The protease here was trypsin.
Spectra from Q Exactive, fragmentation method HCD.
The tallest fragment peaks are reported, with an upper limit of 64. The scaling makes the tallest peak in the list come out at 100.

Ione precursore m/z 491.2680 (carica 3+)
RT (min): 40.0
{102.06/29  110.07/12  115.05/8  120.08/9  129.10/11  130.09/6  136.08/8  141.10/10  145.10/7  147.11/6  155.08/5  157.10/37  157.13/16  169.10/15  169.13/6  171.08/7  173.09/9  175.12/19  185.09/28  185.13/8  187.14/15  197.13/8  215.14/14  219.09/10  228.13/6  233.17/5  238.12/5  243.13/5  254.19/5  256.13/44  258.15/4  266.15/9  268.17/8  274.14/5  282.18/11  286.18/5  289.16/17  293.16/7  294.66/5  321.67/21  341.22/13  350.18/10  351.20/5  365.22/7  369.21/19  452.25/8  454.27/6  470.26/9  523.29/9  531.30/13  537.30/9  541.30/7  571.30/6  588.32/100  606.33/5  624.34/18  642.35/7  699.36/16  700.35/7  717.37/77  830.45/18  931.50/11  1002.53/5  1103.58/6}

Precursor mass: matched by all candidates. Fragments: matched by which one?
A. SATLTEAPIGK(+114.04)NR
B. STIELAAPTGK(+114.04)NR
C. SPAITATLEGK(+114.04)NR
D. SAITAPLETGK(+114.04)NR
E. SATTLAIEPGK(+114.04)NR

C, SPAITATLEGK(+114.04)NR. Count the b and y ions that match: 7 for A, 7 for B, 17 for C, 8 for D and 6 for E.

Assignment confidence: confident, 99%
Assignments:
| m/z | ion |
|---|---|
| 102.06 | Imm-E |
| 141.10 | int PA-CO |
| 145.10 | int TA-CO |
| 155.08 | int TA-H2O |
| 157.10 | a2 |
| 157.13 | int AI-CO |
| 169.10 | int PA |
| 173.09 | int TA |
| 175.12 | y1 |
| 185.09 | b2 |
| 185.13 | int AI |
| 187.14 | int IT-CO |
| 197.13 | int IT-H2O |
| 215.14 | int IT |
| 228.13 | a3 |
| 238.12 | b3-H2O |
| 243.13 | int LE |
| 256.13 | b3 |
| 266.15 | y3(2+) |
| 268.17 | int AIT-H2O |
| 274.14 | int TAT |
| 282.18 | int PAI |
| 286.18 | int AIT |
| 289.16 | y2 |
| 294.66 | y4(2+) |
| 341.22 | a4 |
| 350.18 | y5-H2O(2+) |
| 351.20 | b4-H2O |
| 369.21 | b4 |
| 452.25 | b5-H2O |
| 454.27 | int PAITA |
| 470.26 | b5 |
| 523.29 | b6-H2O |
| 531.30 | y3 |
| 541.30 | b6 |
| 571.30 | y4-NH3 |
| 588.32 | y4 |
| 624.34 | b7-H2O |
| 642.35 | b7 |
| 699.36 | y5-H2O |
| 717.37 | y5 |
| 830.45 | y6 |
| 931.50 | y7 |
| 1002.53 | y8 |
| 1103.58 | y9 |